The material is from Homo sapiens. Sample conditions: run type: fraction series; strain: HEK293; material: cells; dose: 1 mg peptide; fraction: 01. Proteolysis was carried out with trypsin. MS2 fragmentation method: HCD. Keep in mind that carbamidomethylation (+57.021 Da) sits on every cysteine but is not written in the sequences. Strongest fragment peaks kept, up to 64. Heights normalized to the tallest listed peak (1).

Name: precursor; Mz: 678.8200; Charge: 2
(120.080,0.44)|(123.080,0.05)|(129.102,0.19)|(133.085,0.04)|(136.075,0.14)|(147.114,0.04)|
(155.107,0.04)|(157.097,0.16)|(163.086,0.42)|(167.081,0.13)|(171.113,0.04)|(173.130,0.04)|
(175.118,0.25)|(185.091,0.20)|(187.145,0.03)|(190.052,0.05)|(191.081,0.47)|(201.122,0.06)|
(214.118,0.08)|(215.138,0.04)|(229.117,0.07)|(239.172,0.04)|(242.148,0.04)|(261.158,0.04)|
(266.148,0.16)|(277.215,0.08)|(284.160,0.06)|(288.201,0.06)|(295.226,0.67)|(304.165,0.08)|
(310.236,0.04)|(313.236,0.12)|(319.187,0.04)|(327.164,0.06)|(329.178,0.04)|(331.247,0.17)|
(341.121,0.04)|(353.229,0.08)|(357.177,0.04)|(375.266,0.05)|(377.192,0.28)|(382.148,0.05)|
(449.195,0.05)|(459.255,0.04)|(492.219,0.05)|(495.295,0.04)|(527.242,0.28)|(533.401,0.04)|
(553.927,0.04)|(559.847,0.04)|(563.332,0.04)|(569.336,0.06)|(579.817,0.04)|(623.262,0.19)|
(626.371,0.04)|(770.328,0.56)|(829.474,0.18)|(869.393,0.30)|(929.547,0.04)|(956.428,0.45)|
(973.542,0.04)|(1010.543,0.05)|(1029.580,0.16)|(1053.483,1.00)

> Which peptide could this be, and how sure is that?
(+43.01)-FLPSVFMDAMR, very high

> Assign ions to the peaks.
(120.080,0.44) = imm(F)|(123.080,0.05) = none|(129.102,0.19) = none|(133.085,0.04) = none|(136.075,0.14) = none|(147.114,0.04) = none|
(155.107,0.04) = none|(157.097,0.16) = internal PS-CO|(163.086,0.42) = a1+|(167.081,0.13) = internal PS-H2O|(171.113,0.04) = none|(173.130,0.04) = none|
(175.118,0.25) = y1+|(185.091,0.20) = internal PS|(187.145,0.03) = none|(190.052,0.05) = none|(191.081,0.47) = b1+|(201.122,0.06) = none|
(214.118,0.08) = none|(215.138,0.04) = none|(229.117,0.07) = none|(239.172,0.04) = none|(242.148,0.04) = none|(261.158,0.04) = none|
(266.148,0.16) = internal PSV-H2O|(277.215,0.08) = none|(284.160,0.06) = internal PSV|(288.201,0.06) = none|(295.226,0.67) = none|(304.165,0.08) = b2+|
(310.236,0.04) = none|(313.236,0.12) = none|(319.187,0.04) = none|(327.164,0.06) = none|(329.178,0.04) = none|(331.247,0.17) = none|
(341.121,0.04) = none|(353.229,0.08) = none|(357.177,0.04) = none|(375.266,0.05) = none|(377.192,0.28) = y3+|(382.148,0.05) = none|
(449.195,0.05) = none|(459.255,0.04) = none|(492.219,0.05) = y4+|(495.295,0.04) = none|(527.242,0.28) = y9++|(533.401,0.04) = none|
(553.927,0.04) = none|(559.847,0.04) = none|(563.332,0.04) = none|(569.336,0.06) = none|(579.817,0.04) = none|(623.262,0.19) = y5+|
(626.371,0.04) = none|(770.328,0.56) = y6+|(829.474,0.18) = none|(869.393,0.30) = y7+|(929.547,0.04) = none|(956.428,0.45) = y8+|
(973.542,0.04) = none|(1010.543,0.05) = none|(1029.580,0.16) = none|(1053.483,1.00) = y9+

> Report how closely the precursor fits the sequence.
The m/z should be 678.8256 in theory, so the error is -8.2 ppm.

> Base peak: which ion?
The m/z 1053.483 peak is y9+, meaning the last 9 residues (PSVFMDAMR), charge 1+.

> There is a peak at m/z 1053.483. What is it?
The annotation at m/z 1053.483 is y9+, which stands for the last 9 residues (PSVFMDAMR), charge 1+.

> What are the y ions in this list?
y1, y3, y4, y5, y6, y7, y8 and y9.